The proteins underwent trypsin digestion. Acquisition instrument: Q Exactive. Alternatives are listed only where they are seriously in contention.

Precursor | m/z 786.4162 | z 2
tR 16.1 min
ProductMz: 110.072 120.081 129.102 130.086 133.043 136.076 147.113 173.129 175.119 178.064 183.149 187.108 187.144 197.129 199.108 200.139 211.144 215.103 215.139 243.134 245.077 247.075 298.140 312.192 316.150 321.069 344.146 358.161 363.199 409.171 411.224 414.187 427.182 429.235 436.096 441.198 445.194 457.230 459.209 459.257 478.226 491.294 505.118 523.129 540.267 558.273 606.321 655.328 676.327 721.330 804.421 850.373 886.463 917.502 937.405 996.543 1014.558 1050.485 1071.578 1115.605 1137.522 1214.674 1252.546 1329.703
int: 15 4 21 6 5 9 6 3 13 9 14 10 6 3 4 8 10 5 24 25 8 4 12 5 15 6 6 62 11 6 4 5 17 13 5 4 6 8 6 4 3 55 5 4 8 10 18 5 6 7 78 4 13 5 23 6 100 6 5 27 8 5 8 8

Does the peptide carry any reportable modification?
No, nothing to report.

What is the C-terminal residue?
Residue: lysine (K).

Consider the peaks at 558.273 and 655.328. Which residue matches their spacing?
The match is proline (P): gap 97.055, residue mass 97.053.

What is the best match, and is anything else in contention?
IEDVTPIPTDSTRK [0.99]

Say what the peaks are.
[(1014.558, "y9"), (804.421, "y7"), (358.161, "b3"), (491.294, "y4"), (1115.605, "y10"), (243.134, "b2"), (215.139, "a2"), (129.102, "y1-18"), (606.321, "y5"), (316.150, "internal DVT"), (183.149, "internal PI-28"), (429.235, "a4"), (298.140, "internal DVT-18"), (187.108, "internal DV-28"), (558.273, "b5"), (211.144, "internal PI"), (245.077, "internal ED"), (457.230, "b4"), (540.267, "b5-18"), (1329.703, "y12"), (996.543, "y9-18"), (147.113, "y1"), (344.146, "internal EDV"), (445.194, "internal EDVT"), (130.086, "y1-17"), (312.192, "internal TPI"), (917.502, "y8"), (215.103, "internal DV"), (1214.674, "y11"), (655.328, "b6"), (199.108, "internal TP"), (459.257, "y8^2")]

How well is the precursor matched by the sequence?
Theory gives m/z 786.4174; the error is then -1.5 ppm.

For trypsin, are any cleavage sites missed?
The count is 1, after R13.

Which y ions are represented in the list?
y1, y4, y5, y7, y8, y9, y10, y11 and y12.